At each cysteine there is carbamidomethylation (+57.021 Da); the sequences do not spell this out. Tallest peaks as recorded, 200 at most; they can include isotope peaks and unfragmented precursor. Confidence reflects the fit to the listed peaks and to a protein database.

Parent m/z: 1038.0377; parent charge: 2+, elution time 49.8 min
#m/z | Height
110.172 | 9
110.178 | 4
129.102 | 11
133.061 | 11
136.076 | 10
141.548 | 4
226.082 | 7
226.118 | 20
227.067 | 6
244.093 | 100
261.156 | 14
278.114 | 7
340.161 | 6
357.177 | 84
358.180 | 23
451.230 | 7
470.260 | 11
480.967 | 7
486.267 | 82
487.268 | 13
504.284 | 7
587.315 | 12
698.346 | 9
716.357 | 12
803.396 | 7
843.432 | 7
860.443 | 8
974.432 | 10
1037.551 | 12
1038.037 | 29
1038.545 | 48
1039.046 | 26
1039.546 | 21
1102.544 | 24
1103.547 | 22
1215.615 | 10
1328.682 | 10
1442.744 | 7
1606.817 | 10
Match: DQLIYNLLKEEQ(+0.98)TPQNK
Confidence: firm, 99%
Alternatives: none close
Mods: deamidation on Q12; Precursor mass error: +1.3 ppm; Matched intensity: 89%; Protein: L-lactate dehydrogenase A chain (LDHA, P00338); Species: Homo sapiens; Measured neutral mass: 2074.061 Da; Stretches of unproven order: D1-Q2, N6-L7, P14-Q15, N16-K17
Peak labels: 261.16 y2 | 486.27 y4 | 587.32 y5 | 716.36 y6 | 974.43 y8 | 1102.54 y9 | 1215.62 y10 | 1442.74 y12 | 244.09 b2 | 357.18 b3 | 470.26 b4 | 860.44 b7 | 129.10 y1-H2O | 698.35 y6-H2O | 226.08 b2-H2O | 227.07 b2-NH3 | 843.43 b7-NH3 | 1038.04 precursor²⁺ | 226.12 internal-PQ | 278.11 internal-YN | 340.16 internal-PQN | 504.28 internal-LIYN | 136.08 Imm-Y | 358.18 b3 isotope | 487.27 y4 isotope | 1038.55 precursor²⁺ isotope | 1039.05 precursor²⁺ 2nd isotope | 1039.55 precursor²⁺ 3rd isotope | 1103.55 y9 isotope

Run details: The sample was sourced from Homo sapiens. Digestion enzyme: trypsin. Fragmentation was done with HCD.